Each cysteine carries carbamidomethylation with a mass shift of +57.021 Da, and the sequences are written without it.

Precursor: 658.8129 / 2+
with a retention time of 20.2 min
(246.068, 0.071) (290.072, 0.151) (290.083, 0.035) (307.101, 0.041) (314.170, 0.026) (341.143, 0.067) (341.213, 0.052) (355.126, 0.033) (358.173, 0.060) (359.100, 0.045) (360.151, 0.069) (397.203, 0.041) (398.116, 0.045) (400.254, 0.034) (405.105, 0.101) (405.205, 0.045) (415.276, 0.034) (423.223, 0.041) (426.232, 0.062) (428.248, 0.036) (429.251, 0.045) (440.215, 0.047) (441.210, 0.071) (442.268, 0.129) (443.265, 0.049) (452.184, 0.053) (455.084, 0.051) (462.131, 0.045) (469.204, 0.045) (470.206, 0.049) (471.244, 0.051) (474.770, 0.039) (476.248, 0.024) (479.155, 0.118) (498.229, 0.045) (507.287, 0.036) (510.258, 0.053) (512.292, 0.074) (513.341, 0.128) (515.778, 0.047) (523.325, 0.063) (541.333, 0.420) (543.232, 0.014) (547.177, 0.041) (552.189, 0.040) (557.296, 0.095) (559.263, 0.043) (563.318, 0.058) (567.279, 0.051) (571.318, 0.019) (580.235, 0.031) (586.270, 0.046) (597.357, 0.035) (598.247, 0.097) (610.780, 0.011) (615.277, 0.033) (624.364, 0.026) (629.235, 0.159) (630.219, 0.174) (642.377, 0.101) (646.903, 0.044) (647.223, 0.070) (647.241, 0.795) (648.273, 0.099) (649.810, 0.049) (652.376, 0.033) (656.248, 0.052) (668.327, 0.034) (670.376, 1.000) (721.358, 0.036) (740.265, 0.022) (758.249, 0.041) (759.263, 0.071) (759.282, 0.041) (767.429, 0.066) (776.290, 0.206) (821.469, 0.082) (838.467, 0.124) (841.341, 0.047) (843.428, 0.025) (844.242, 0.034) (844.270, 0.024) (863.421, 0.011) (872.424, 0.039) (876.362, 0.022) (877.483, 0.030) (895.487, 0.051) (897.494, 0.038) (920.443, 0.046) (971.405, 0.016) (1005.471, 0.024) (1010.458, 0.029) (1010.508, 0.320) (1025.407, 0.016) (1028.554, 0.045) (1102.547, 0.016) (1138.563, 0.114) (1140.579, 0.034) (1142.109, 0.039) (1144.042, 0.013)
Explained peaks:
* 290.083 = y2-NH3
* 307.101 = y2
* 314.170 = int(AEI)
* 341.143 = int(PAGD)
* 405.105 = y3-NH3
* 442.268 = b4
* 462.131 = y4-NH3
* 469.204 = int(PAGDQ)
* 471.244 = int(EIVE)
* 479.155 = y4
* 513.341 = a5
* 523.325 = b5-H2O
* 541.333 = b5
* 629.235 = y6-H2O
* 630.219 = y6-NH3
* 642.377 = a6
* 647.241 = y6
* 649.810 = precursor-H2O^2+
* 652.376 = b6-H2O
* 670.376 = b6
* 759.263 = y7-NH3
* 767.429 = b7
* 776.290 = y7
* 838.467 = b8
* 877.483 = b9-H2O
* 895.487 = b9
* 971.405 = y9-NH3
* 1010.508 = b10
* 1138.563 = b11
Top candidate: KAEIVEPAGDQC (firm)
Elemental formula: C54H89N15O21S
Bond coverage: 8 of 11
Species: Flavobacterium johnsoniae
Residues whose order the peaks leave open: K1-I4

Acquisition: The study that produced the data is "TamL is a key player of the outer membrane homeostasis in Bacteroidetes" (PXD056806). Sample organism: Flavobacterium johnsoniae. Recorded for this sample: medium: CYE medium. Proteolysis: trypsin. Instrument of acquisition: timsTOF Pro.